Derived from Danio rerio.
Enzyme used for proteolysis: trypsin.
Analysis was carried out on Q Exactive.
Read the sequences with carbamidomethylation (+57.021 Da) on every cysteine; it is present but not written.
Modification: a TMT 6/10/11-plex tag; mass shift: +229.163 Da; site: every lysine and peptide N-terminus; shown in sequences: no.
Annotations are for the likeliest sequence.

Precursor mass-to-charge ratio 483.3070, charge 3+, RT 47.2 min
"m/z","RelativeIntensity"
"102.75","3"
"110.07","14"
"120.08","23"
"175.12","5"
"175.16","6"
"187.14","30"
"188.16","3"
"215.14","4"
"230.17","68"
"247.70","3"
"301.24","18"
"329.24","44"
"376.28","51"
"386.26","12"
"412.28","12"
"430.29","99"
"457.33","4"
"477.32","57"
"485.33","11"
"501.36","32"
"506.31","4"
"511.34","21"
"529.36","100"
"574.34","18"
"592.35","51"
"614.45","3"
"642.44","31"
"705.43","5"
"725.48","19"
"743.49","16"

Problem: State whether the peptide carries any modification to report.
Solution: The answer is no.

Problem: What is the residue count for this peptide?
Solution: Length: 9 residues.

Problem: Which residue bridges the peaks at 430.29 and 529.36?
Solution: It works out to 99.07, which fits valine (V) (residue mass 99.07).

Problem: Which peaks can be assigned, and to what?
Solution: y1 at 376.28 | y2 at 477.32 | y3 at 592.35 | y4 at 705.43 | b1 at 329.24 | b2 at 430.29 | b3 at 529.36 | b4 at 642.44 | b5 at 743.49 | y3-H2O at 574.34 | b2-H2O at 412.28 | b3-H2O at 511.34 | b5-H2O at 725.48 | a1 at 301.24 | a3 at 501.36 | int IT-CO at 187.14 | int IT at 215.14 | intact tag at 230.17

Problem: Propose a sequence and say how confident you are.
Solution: VTVITLDTK
How sure: 99%